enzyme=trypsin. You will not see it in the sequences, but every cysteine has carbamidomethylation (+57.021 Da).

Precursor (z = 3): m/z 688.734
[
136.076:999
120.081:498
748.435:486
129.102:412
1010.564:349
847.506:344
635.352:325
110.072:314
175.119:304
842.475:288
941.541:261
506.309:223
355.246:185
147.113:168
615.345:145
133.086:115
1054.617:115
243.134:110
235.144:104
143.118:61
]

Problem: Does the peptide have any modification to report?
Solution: No reportable modification.

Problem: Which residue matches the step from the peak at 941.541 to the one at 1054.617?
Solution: With a residue mass of 113.084, leucine or isoleucine (L/I) matches the gap of 113.076.

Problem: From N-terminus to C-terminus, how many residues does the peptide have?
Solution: 19 residues.

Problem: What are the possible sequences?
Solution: KATSQVVAGVIYVIEFIAR (secure, 99%)

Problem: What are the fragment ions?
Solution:
- 175.119: y1
- 506.309: y4
- 635.352: y5
- 748.435: y6
- 847.506: y7
- 1010.564: y8
- 615.345: b6
- 842.475: b9
- 941.541: b10
- 1054.617: b11
- 243.134: int. IE
- 120.081: imm(F)
- 136.076: imm(Y)

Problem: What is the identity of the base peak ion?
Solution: m/z 136.076, ion imm(Y), the immonium ion of tyrosine.

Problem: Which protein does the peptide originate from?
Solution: T-kininogen 1 (Map1, P01048), residues 305 to 323; it is shared, with other genes numbering 2.

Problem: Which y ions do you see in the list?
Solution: y1, y4, y5, y6, y7 and y8.

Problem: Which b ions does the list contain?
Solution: b6, b9, b10 and b11.